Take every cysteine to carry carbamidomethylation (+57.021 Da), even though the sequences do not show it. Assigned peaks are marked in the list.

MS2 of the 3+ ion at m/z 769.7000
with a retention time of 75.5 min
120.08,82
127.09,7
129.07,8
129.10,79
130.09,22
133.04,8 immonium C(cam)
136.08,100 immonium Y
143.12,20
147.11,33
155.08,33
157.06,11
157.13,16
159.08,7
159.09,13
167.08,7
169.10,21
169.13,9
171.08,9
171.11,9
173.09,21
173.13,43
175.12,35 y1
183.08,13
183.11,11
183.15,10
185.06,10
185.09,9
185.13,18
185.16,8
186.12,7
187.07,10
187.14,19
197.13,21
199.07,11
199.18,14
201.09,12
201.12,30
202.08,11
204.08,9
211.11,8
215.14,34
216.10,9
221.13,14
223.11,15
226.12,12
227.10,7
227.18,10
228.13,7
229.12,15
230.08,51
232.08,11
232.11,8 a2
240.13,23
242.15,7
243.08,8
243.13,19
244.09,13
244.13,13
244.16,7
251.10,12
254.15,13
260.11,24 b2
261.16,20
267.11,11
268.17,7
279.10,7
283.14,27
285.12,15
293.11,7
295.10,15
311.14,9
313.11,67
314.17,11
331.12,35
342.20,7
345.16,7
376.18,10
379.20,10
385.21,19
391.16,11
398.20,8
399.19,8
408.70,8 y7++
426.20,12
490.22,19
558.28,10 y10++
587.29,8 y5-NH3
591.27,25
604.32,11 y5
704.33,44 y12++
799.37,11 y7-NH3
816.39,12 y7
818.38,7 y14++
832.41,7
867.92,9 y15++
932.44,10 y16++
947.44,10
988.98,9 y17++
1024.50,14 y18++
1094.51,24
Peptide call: VCAIEVLDYELGEPDESGRR
Reliability: high, 99%
Calculated mass: 2306.0849 Da | Mass error: -2.9 ppm | Intensity explained: 19% | Backbone bonds with an ion: 10 of 19 | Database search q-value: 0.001 | Source protein: Glutamate synthase (NADPH), homotetrameric (gltA, Q73QN6) | Protein positions: 393-412 | Organism: Treponema denticola

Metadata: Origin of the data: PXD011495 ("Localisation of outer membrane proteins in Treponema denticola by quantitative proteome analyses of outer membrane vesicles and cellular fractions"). The biological material was derived from Treponema denticola ATCC 35405. Sample details: strain: ATCC 35405. Protein cleavage by trypsin. Instrument = Q Exactive.